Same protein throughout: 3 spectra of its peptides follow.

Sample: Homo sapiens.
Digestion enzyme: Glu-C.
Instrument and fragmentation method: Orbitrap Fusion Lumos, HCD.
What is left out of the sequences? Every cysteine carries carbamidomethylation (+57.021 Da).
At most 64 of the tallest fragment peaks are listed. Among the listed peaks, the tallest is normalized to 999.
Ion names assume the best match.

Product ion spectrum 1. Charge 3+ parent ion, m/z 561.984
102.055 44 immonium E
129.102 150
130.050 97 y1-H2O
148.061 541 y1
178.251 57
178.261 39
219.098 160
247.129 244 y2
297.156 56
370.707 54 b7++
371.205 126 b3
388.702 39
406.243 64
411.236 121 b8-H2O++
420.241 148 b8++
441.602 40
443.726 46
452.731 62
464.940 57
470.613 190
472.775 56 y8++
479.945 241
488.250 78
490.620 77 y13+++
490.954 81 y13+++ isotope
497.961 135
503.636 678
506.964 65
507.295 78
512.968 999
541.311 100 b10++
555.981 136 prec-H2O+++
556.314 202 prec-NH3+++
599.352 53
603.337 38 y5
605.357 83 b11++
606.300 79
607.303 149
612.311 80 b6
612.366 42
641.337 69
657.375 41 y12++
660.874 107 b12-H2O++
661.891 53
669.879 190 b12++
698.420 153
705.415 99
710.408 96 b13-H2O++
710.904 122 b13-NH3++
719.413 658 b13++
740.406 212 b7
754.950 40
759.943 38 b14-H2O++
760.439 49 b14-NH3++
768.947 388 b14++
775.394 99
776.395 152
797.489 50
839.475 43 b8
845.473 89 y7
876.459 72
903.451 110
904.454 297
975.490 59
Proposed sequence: VDRPGSKVNKKEVVE (firm)

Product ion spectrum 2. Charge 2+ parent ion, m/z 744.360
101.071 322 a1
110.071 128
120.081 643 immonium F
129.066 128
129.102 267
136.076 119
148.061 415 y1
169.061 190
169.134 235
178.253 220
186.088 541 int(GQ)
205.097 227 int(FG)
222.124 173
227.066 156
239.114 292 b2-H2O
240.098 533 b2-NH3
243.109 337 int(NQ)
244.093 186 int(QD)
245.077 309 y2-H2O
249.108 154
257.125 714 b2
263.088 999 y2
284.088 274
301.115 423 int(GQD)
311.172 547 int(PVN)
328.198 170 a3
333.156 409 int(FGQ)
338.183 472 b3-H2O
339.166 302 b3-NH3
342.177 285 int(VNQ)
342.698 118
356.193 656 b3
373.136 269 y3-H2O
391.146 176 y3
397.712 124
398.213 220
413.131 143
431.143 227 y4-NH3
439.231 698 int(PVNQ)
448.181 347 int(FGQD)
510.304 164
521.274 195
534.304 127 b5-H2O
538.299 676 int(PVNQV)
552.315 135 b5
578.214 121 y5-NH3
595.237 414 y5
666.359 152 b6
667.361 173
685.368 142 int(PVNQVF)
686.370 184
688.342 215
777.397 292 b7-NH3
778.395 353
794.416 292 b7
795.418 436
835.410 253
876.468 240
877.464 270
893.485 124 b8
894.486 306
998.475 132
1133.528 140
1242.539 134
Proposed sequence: QQVPVNQVFGQDE (firm)

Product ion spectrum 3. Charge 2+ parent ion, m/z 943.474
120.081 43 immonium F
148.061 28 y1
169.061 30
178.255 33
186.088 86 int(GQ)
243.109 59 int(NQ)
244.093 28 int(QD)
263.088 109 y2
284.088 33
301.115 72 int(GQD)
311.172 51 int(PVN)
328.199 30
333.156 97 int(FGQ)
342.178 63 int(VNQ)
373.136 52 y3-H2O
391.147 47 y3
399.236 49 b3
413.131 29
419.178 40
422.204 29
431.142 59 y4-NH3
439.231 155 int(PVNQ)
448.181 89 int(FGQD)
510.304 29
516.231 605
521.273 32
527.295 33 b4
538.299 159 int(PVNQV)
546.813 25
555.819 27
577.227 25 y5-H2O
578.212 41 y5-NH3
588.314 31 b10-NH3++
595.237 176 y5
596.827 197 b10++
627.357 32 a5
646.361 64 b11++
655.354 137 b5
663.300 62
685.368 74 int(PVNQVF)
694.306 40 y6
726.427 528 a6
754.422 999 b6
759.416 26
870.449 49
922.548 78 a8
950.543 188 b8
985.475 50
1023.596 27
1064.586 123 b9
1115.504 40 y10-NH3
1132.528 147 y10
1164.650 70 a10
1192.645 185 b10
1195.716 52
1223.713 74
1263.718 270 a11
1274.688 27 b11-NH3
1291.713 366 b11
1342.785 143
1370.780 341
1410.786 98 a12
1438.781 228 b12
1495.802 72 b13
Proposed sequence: RLEQQVPVNQVFGQDE (firm)

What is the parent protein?
Large ribosomal subunit protein uL3 (RPL3, P39023).

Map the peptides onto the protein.
VDRPGSKVNKKEVVE (60-74), RLEQQVPVNQVFGQDE (200-215), QQVPVNQVFGQDE (203-215).

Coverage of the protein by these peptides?
8%, that is 31 of 403 residues.